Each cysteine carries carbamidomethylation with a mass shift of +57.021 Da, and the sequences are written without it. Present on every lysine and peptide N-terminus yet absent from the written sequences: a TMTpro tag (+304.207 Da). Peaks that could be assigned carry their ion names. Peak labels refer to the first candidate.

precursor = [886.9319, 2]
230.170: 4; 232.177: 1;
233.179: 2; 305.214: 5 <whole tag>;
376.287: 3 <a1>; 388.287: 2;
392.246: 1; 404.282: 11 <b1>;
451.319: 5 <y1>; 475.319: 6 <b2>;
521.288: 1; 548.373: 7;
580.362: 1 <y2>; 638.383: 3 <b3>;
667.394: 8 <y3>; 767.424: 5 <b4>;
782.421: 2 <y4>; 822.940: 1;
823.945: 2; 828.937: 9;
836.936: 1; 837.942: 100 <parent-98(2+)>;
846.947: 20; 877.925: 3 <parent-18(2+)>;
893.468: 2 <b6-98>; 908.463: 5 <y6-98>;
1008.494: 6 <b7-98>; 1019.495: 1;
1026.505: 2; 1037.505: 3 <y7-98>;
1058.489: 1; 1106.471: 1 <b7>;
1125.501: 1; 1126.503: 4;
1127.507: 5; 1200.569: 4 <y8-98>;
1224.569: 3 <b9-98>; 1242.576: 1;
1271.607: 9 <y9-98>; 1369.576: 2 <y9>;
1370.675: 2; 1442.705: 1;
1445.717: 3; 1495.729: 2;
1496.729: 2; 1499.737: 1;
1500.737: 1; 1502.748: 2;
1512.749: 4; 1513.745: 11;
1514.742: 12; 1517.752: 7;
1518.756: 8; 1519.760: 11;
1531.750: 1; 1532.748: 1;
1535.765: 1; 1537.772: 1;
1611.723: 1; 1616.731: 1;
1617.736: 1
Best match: VAYEGS(+79.97)DSEK [0.99]
Modified residues: phosphorylation on S6 | Formula: C61[13C]14H120N13[15N]4O29P | Theoretical neutral mass: 1771.8527 Da | Intensity explained: 57% | Cleavages seen: 8 of 9 | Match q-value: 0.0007 | Protein match: Endonuclease III-like protein 1 (NTHL1, P78549) | Protein positions: 58-67 | Protein's organism: Homo sapiens | Measured neutral mass: 1771.849 Da

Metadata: The sample analysed here came from Homo sapiens. Cleaved with trypsin. Fragment spectra were generated by HCD and measured on Orbitrap Ascend.